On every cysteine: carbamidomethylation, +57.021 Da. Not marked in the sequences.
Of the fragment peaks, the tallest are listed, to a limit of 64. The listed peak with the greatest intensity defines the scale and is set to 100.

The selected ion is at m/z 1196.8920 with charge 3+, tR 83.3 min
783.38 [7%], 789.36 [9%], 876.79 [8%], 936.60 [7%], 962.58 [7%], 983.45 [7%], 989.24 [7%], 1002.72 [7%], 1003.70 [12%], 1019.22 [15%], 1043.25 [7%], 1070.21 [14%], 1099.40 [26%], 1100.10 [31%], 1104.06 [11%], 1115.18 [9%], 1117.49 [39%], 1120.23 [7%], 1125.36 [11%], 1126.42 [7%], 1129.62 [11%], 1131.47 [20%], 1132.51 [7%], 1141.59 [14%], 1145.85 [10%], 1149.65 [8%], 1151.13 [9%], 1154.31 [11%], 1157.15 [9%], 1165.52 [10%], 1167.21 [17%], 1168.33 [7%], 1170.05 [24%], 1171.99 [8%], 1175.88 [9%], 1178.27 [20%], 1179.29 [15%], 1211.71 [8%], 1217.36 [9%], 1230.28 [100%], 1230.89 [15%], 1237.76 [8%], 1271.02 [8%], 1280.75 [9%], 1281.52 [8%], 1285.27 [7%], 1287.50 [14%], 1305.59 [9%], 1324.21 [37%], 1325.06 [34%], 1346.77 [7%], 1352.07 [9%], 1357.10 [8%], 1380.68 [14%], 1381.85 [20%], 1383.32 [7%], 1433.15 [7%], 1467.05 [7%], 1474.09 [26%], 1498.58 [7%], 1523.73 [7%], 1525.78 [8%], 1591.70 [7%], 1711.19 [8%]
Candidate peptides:
* NDYSYWLSTPEPM(ox)PMSMAPISGDNIRPFISR: 20%
* NDYSYWLSTPEPMPMSM(ox)APISGDNIRPFISR: 20%
* NDYSYWLSTPEPMPM(ox)SMAPISGDNIRPFISR: 15%
The peaks do not settle the modification site.
Neutral mass: 3587.654 Da
Identified fragments (first sequence): y8 = 1002.72, y9 = 1117.49, y22 2+ = 1230.28, y23 2+ = 1280.75, y24 2+ = 1324.21, y25 2+ = 1380.68, y26 2+ = 1474.09, b23-H2O 2+ = 1285.27

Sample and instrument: Enzyme: trypsin. Fragmented using CID. MS2 resolution: low (0.5 m/z tolerance).